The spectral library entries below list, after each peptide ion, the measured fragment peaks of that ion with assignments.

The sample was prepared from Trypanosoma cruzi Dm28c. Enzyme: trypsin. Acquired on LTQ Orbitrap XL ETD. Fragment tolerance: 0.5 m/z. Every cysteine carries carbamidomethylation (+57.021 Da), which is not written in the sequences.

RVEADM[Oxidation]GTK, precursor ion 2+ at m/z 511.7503
230.18   0.010, 305.21   0.012, 365.25   0.017, 370.32   0.012, 383.33   0.021, 385.27   0.022 [b3], 386.27   0.011, 388.24   0.166 [b7^2],
389.28   0.033, 392.50   0.011, 406.52   0.011, 415.55   0.010, 416.38   0.013, 421.31   0.011, 434.22   0.012, 439.38   0.013,
444.06   0.021, 447.18   0.028, 448.40   0.017, 449.29   0.014, 450.45   0.015, 452.20   0.132 [y4], 453.22   0.023 [y4 isotope], 456.41   0.020,
457.50   0.011, 459.35   0.012, 461.94   0.037, 462.98   0.012, 465.23   0.021, 466.31   0.040, 467.27   0.018, 468.45   0.021,
469.45   0.012, 470.90   0.108, 471.92   0.028, 473.23   0.013, 474.34   0.010, 475.27   0.017, 476.24   0.030, 477.21   0.019,
478.39   0.019, 479.89   1.000, 480.86   0.054, 482.21   0.032, 483.46   0.015, 484.54   0.030, 485.39   0.011, 554.27   0.027 [b5-NH3],
571.31   0.345 [b5], 572.29   0.081 [b5 isotope], 638.21   0.011, 654.36   0.010, 711.40   0.018, 775.40   0.015, 812.43   0.020, 813.42   0.013,
876.38   0.025 [b8], 877.39   0.010 [b8 isotope]
Est. probability: 99%